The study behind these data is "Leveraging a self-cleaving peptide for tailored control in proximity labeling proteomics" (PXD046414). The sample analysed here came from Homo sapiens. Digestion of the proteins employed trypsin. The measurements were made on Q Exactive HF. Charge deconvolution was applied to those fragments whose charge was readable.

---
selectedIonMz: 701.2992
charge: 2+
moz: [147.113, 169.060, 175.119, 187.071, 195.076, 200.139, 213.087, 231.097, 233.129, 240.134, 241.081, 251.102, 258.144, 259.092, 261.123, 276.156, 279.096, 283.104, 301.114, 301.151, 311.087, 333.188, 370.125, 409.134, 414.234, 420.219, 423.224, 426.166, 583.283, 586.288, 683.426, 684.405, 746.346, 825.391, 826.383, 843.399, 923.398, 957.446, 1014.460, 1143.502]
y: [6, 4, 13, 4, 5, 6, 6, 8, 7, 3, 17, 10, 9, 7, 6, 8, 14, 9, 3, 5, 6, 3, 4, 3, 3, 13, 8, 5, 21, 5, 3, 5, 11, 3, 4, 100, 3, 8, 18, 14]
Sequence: EEEGNPYYSSAR
Probability: 0.99
Mods: none
Elemental formula: C59H84N16O24
Monoisotopic mass: 1400.5844 Da
Precursor error: -0.4 ppm
Share of listed intensity explained: 73%
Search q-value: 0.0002
Protein match: Methylcrotonoyl-CoA carboxylase beta chain, mitochondrial (MCCC2, Q9HCC0)
Position in protein: 514-525
Protein's organism: Homo sapiens
Neutral mass: 1400.584 Da
Peptide ends: one end was not made by the enzyme
Annotation:
y7	843.399
y5	583.283
y9	1014.460
b2-18	241.081
y10	1143.502
y4	420.219
y1	175.119
y6	746.346
internal YS	251.102
internal EGN-18	283.104
a2	231.097
y8	957.446
internal PY-28	233.129
b2	259.092
internal PY	261.123
internal EG	187.071
internal EG-18	169.060
b3-18	370.125
y3	333.188
internal EGN	301.114
y7-18	825.391